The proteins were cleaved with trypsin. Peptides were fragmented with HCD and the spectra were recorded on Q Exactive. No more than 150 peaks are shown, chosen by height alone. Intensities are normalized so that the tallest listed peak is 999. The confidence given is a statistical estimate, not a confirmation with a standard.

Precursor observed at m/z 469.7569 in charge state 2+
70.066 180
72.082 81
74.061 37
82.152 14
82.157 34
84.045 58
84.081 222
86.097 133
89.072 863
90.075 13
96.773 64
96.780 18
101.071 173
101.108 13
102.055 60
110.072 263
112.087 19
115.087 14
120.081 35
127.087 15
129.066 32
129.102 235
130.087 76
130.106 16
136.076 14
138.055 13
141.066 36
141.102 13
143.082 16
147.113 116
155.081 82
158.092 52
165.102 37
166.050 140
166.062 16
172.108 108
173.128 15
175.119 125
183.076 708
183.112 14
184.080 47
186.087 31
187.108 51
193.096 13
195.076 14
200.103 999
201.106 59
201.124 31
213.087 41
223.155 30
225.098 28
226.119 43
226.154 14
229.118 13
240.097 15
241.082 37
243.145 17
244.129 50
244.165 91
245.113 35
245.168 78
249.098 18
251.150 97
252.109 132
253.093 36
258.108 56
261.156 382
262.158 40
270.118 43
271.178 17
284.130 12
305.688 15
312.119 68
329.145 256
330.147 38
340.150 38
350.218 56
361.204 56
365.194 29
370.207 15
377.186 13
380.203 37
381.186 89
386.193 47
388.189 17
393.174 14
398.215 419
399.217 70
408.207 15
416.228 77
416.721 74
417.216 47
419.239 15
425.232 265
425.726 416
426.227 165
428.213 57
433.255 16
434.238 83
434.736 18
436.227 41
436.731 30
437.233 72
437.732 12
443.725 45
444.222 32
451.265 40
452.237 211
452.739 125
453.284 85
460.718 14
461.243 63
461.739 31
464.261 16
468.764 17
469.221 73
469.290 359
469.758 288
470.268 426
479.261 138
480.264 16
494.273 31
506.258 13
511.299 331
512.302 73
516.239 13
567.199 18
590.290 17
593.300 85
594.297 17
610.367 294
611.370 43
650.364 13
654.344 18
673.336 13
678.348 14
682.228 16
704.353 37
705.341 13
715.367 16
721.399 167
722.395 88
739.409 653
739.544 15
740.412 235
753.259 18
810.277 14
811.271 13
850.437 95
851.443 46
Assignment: AQEVLHNK
Conf.: confident
Modified residues: none
Elemental formula: C40H67N13O13
Backbone bonds with an ion: 7 of 7
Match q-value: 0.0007
Neutral mass: 937.499 Da
Order not fixed by the main ion series: none
Assigned peaks:
- immonium V, 72.082
- immonium E-H2O, 84.045
- immonium K-NH3, 84.081
- immonium L/I, 86.097
- immonium Q, 101.071
- immonium K, 101.108
- immonium E, 102.055
- immonium H, 110.072
- y1-H2O, 129.102
- y1-NH3, 130.087
- y1-H2O M+1, 130.106
- y1, 147.113
- a2, 172.108
- b2-NH3, 183.076
- b2-NH3 M+1, 184.080
- b2, 200.103
- b2 M+1, 201.106
- int. EV-CO, 201.124
- int. LH-CO, 223.155
- int. EV, 229.118
- int. QE-H2O, 240.097
- y2-H2O, 243.145
- y2-NH3, 244.129
- int. LH, 251.150
- int. HN, 252.109
- int. QE, 258.108
- y2, 261.156
- y2 M+1, 262.158
- y5++, 305.688
- b3-NH3, 312.119
- b3, 329.145
- b3 M+1, 330.147
- int. VLH, 350.218
- y6-H2O++, 361.204
- int. LHN, 365.194
- y6++, 370.207
- y3-H2O, 380.203
- y3-NH3, 381.186
- b7-NH3++, 388.189
- y3, 398.215
- y3 M+1, 399.217
- y7-H2O++, 425.232
- y7-NH3++, 425.726
- y7-NH3++ M+1, 426.227
- b4, 428.213
- y7++, 434.238
- y7++ M+1, 434.736
- precursor-NH3++, 461.243
- precursor-NH3++ M+1, 461.739
- int. VLHN, 464.261
- precursor++, 469.758
- int. QEVL, 470.268
- int. EVLH, 479.261
- int. EVLH M+1, 480.264
- y4-NH3, 494.273
- y4, 511.299
- y4 M+1, 512.302
- y5, 610.367
- y5 M+1, 611.370
- y6-H2O, 721.399
- y6-H2O M+1, 722.395
- y6, 739.409
- y6 M+1, 740.412
- y7-NH3, 850.437
- y7-NH3 M+1, 851.443